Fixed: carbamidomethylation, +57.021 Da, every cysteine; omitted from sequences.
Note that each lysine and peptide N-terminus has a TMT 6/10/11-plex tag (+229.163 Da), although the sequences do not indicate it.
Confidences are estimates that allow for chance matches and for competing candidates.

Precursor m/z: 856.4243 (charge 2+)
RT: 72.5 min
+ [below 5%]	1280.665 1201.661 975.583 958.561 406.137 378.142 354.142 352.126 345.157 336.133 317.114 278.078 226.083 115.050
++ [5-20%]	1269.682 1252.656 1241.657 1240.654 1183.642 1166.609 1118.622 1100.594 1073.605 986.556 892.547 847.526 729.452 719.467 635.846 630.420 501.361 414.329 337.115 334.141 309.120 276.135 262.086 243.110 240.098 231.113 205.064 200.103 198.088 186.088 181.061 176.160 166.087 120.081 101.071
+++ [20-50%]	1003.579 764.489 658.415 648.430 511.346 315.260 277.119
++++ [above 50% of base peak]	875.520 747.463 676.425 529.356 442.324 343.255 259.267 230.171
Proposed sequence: LVSFAQQN[Ammonia-loss]M[Oxidation]GGGQF (more likely than not)
Peaks accounted for:
Q immonium: 101.071
int(GG): 115.050
F immonium: 120.081
y1: 166.087
int(GQ): 186.088
int(QN[Ammonia-loss]-CO): 198.088
int(AQ): 200.103
int(M[Oxidation]G): 205.064
int(QN[Ammonia-loss]): 226.083
cleaved tag: 230.171
int(GGQ): 243.110
int(M[Oxidation]GG): 262.086
y2-H2O: 276.135
y2-NH3: 277.119
a1: 315.260
y3-NH3: 334.141
b1: 343.255
int(QQN[Ammonia-loss]): 354.142
a2: 414.329
b2: 442.324
a3: 501.361
b3-H2O: 511.346
b3: 529.356
a4: 648.430
b4-H2O: 658.415
b4: 676.425
a5: 719.467
b5-H2O: 729.452
b5: 747.463
a6: 847.526
b6: 875.520
a7: 975.583
b7-NH3: 986.556
b7: 1003.579
b8: 1100.594
b9-CH4SO: 1183.642
b10-CH4SO: 1240.654
b10-CH4SO 13C: 1241.657

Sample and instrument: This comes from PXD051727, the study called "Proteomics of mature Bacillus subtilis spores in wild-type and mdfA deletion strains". This one is from Bacillus subtilis PY79. Recorded for this sample: strain: PY79; material: mature spores; extract: high pH reversed-phase peptide fraction; fraction: 6. Protease: trypsin. The spectra were recorded on Orbitrap Fusion.